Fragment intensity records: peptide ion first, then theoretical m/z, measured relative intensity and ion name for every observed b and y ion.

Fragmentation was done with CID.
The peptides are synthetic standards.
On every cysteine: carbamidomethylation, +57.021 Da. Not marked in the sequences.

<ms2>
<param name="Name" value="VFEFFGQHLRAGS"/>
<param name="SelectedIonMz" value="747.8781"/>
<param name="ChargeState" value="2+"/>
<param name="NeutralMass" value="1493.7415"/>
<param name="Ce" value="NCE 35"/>
<mz_array>825.433 631.327 972.501 640.353 624.810 695.357 560.288 666.846 1105.547 390.210 503.294 1119.569 992.462 1248.612 698.344 376.187 768.411 523.255 486.754 247.144 855.404 670.324 413.220 727.345 1261.648 553.277 320.680 1395.680 234.108 384.709 1332.685 1389.706</mz_array>
<intensity_array>100 98 64 56 48 48 45 41 38 38 38 30 25 18 18 14 13 12 11 11 7 7 3 3 1 1 1 1 1 1 1 1</intensity_array>
<assignment>"y8" "b10^2" "y9" "y6" "y11^2" "b12^2" "y10^2" "b11^2" "b9" "y4" "y5" "y10" "b8" "y11" "y12^2" "b3" "y7" "b4" "y9^2" "b2" "b7" "b5" "y8^2" "b6" "b10" "b9^2" "y6^2" "y12" "y3" "y7^2" "b11" "b12"</assignment>
</ms2>

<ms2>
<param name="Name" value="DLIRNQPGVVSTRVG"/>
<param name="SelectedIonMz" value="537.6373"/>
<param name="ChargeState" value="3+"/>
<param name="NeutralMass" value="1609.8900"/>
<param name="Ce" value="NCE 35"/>
<mz_array>497.277 618.357 519.289 498.303 718.902 500.283 436.253 546.812 590.328 691.897 740.405 432.257 447.743 309.682 993.548 635.355 717.425 894.479 370.706 768.436 331.209 419.233 871.500 229.118 359.216 774.447 640.852 612.346 748.439 175.108 557.304 342.202 260.148 837.458 166.108 999.558</mz_array>
<intensity_array>100 90 83 69 48 44 28 25 24 22 21 18 12 12 11 9 7 7 7 7 7 6 5 4 4 3 3 2 2 2 2 2 1 1 1 1</intensity_array>
<assignment>"b9^2" "y6" "y5" "b4" "b13^2" "y10^2" "y9^2" "b10^2" "b11^2" "y13^2" "b6" "y4" "b8^2" "y6^2" "b9" "y12^2" "y7" "b8" "b6^2" "b14^2" "y3" "b7^2" "y9" "b2" "y7^2" "y8" "b12^2" "b5" "y14^2" "y2" "y11^2" "b3" "y5^2" "b7" "y3^2" "y10"</assignment>
</ms2>

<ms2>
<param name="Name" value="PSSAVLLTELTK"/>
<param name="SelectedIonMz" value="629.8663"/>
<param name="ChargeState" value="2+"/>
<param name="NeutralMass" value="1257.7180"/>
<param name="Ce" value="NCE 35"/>
<mz_array>817.503 704.419 591.335 1074.641 916.571 442.230 555.314 490.287 343.161 1161.672 668.398 987.608 769.445 1011.572 361.245 898.488 272.124 1112.620 248.160 185.092 581.340 458.789 494.308 409.255</mz_array>
<intensity_array>100 53 40 39 34 29 25 17 16 16 13 13 8 5 5 4 4 3 3 3 2 1 1 1</intensity_array>
<assignment>"y7" "y6" "y5" "y10" "y8" "b5" "b6" "y4" "b4" "y11" "b7" "y9" "b8" "b10" "y3" "b9" "b3" "b11" "y2" "b2" "y11^2" "y8^2" "y9^2" "y7^2"</assignment>
</ms2>

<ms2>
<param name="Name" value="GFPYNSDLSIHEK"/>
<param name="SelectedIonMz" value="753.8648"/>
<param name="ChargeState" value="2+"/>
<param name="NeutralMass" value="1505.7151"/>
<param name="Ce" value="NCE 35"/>
<mz_array>651.820 1042.516 928.473 726.414 1302.632 613.330 413.214 841.441 1205.580 1231.574 526.298 1094.515 1360.617 276.155 894.399 579.256 603.293 781.315 521.762 725.354 981.431 302.150 666.288 465.213 680.812 363.711 616.291 421.224</mz_array>
<intensity_array>100 6 4 3 3 3 3 2 2 2 1 1 1 1 1 1 1 1 1 1 1 1 1 1 1 1 1 1</intensity_array>
<assignment>"y11^2" "y9" "y8" "y6" "y11" "y5" "y3" "y7" "y10" "b11" "y4" "b10" "b12" "y2" "b8" "b5" "y10^2" "b7" "y9^2" "y12^2" "b9" "b3" "b6" "b4" "b12^2" "y6^2" "b11^2" "y7^2"</assignment>
</ms2>

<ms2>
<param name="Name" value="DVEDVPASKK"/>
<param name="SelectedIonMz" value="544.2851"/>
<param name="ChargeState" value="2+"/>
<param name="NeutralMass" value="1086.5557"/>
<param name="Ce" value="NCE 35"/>
<mz_array>530.330 873.468 437.237 744.425 486.772 629.398 459.172 215.103 558.241 344.145 362.240 726.330 433.277 315.203 275.208 372.716 471.232 813.362 265.668 941.457 655.293 972.536</mz_array>
<intensity_array>100 68 59 51 44 43 41 25 14 11 3 3 3 2 2 2 1 1 1 1 1 1</intensity_array>
<assignment>"y5" "y8" "y8^2" "y7" "y9^2" "y6" "b4" "b2" "b5" "b3" "y3" "b7" "y4" "y6^2" "y2" "y7^2" "b9^2" "b8" "y5^2" "b9" "b6" "y9"</assignment>
</ms2>

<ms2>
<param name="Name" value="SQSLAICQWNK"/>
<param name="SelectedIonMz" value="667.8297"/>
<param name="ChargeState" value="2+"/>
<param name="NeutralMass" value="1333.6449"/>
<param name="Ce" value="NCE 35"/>
<mz_array>735.324 919.445 848.408 1119.562 600.335 1032.530 447.235 575.294 487.251 1074.504 216.098 1188.547 888.424 261.156 560.284 760.366 303.130 416.214 624.314 368.166 516.768 460.226 1247.620</mz_array>
<intensity_array>100 79 76 67 31 23 20 20 17 16 16 15 13 10 10 9 7 6 6 2 1 1 1</intensity_array>
<assignment>"y5" "y7" "y6" "y9" "b6" "y8" "y3" "y4" "b5" "b9" "b2" "b10" "b8" "y2" "y9^2" "b7" "b3" "b4" "y10^2" "y5^2" "y8^2" "y7^2" "y10"</assignment>
</ms2>

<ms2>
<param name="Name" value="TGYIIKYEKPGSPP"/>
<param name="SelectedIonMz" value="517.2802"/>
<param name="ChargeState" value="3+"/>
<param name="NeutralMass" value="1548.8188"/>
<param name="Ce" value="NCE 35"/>
<mz_array>696.382 614.850 558.308 724.893 669.359 322.140 213.123 501.766 717.885 435.224 548.308 484.758 968.509 582.325 454.230 874.430 711.367 437.719 159.076 676.403 420.237 625.843 839.466 597.332 338.705 356.187 357.177 300.155 1002.525 1193.656 1096.604 1115.609 1250.678</mz_array>
<intensity_array>100 86 70 51 32 30 25 25 24 17 15 12 11 11 10 8 8 8 7 5 5 3 2 2 2 2 1 1 1 1 1 1 1</intensity_array>
<assignment>"y12^2" "y11^2" "y10^2" "y13^2" "b12^2" "b3" "y2" "y9^2" "b13^2" "b4" "b5" "b8^2" "b8" "y6" "y5" "y8" "y7" "y8^2" "b2" "b6" "b7^2" "b11^2" "b7" "b10^2" "b6^2" "y7^2" "y4" "y3" "y9" "b10" "b9" "y10" "b11"</assignment>
</ms2>

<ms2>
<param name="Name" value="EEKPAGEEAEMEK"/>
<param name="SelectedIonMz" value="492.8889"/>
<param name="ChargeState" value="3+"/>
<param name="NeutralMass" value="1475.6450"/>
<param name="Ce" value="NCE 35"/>
<mz_array>607.276 484.240 536.238 736.318 368.663 407.196 304.141 609.787 276.155 433.184 461.695 471.214 387.187 545.740 268.623 147.113 612.299 259.092 601.256 371.174 435.696 555.277 741.341 204.102 278.142 674.308 865.361 922.382</mz_array>
<intensity_array>100 86 71 70 48 32 24 18 17 17 17 15 14 10 8 6 6 4 3 3 3 3 2 1 1 1 1 1</intensity_array>
<assignment>"y5" "b4" "y4" "y6" "y6^2" "y3" "y5^2" "y11^2" "y2" "y7^2" "y8^2" "b9^2" "b3" "y10^2" "y4^2" "y1" "b6" "b2" "b11^2" "b7^2" "b8^2" "b5" "b7" "y3^2" "b5^2" "y12^2" "y7" "y8"</assignment>
</ms2>

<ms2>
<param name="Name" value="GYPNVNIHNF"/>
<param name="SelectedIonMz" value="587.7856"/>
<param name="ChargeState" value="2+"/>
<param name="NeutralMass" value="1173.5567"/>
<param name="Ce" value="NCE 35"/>
<mz_array>477.743 954.479 531.256 644.315 417.188 505.246 758.383 645.299 857.426 530.272 221.092 743.383 895.442 1009.485 280.129 432.188 318.145 448.225 166.086 429.217</mz_array>
<intensity_array>100 7 5 5 4 3 3 1 1 1 1 1 1 1 1 1 1 1 1 1</intensity_array>
<assignment>"y8^2" "y8" "b5" "y5" "y3" "b9^2" "b7" "b6" "y7" "y4" "b2" "y6" "b8" "b9" "y2" "b4" "b3" "b8^2" "y1" "y7^2"</assignment>
</ms2>

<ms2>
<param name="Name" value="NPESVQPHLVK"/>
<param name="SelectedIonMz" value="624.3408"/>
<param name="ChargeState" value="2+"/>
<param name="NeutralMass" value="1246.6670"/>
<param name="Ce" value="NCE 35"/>
<mz_array>593.377 567.319 907.536 655.305 721.436 820.504 1101.569 518.793 1002.500 341.146 1036.579 889.416 428.178 246.181 551.288 359.265 527.246 212.103 501.754 496.324 445.212 454.272 752.357 297.192 1133.631 361.221</mz_array>
<intensity_array>100 77 53 28 27 24 19 15 13 13 10 8 8 7 7 7 6 6 6 5 2 2 1 1 1 1</intensity_array>
<assignment>"y5" "y10^2" "y8" "b6" "y6" "y7" "b10" "y9^2" "b9" "b3" "y9" "b8" "b4" "y2" "b10^2" "y3" "b5" "b2" "b9^2" "y4" "b8^2" "y8^2" "b7" "y5^2" "y10" "y6^2"</assignment>
</ms2>